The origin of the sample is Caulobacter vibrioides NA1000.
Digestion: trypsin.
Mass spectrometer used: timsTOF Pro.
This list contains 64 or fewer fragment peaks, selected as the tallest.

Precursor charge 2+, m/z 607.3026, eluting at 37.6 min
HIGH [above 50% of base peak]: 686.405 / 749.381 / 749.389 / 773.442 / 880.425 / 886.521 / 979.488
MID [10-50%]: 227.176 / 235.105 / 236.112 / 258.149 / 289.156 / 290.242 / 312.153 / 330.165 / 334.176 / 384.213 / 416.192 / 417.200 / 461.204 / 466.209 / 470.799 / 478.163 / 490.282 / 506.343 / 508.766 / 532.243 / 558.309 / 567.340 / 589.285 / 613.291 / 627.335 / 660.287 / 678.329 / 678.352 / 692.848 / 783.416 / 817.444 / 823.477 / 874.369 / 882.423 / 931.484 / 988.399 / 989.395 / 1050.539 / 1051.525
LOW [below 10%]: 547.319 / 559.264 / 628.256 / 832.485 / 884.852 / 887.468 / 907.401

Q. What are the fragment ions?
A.
| m/z | ion |
|---|---|
| 880.425 | y8 |
| 749.389 | y7 |
| 979.488 | y9 |
| 334.176 | b3 |
| 678.352 | y6 |
| 330.165 | int(TDL) |
| 235.105 | b2 |
| 461.204 | int(MTDL) |
| 1050.539 | y10 |
| 547.319 | y5 |

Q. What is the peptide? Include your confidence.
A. YAVMAMTDLAK (99%)

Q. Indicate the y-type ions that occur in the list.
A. y5, y6, y7, y8, y9 and y10.